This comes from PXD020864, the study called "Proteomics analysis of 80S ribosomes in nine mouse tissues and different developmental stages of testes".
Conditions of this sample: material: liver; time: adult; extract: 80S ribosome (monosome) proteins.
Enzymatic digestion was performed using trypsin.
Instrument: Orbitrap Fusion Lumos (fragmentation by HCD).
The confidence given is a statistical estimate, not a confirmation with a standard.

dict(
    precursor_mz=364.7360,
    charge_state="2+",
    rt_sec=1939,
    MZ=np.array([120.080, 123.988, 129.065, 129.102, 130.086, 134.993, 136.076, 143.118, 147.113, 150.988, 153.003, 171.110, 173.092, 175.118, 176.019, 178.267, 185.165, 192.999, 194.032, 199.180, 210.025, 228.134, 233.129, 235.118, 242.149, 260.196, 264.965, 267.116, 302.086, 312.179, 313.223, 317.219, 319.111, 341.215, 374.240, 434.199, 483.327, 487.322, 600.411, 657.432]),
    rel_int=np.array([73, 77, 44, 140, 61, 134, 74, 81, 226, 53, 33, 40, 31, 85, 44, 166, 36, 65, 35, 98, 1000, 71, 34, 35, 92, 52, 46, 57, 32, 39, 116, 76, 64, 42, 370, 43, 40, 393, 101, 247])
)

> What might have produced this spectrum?
AGLIGGIK (0.99)

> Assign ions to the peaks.
- b2, 129.065
- y1-H2O, 129.102
- y1-NH3, 130.086
- y1, 147.113
- int IGG, 228.134
- b3, 242.149
- y2, 260.196
- y3, 317.219
- int GLIG, 341.215
- y4, 374.240
- y5, 487.322
- y6, 600.411
- y7, 657.432

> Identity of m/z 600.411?
m/z 600.411 corresponds to y6, i.e. the last 6 residues (LIGGIK), charge 1+.

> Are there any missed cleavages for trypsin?
It has none.

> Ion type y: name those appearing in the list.
y1, y2, y3, y4, y5, y6 and y7.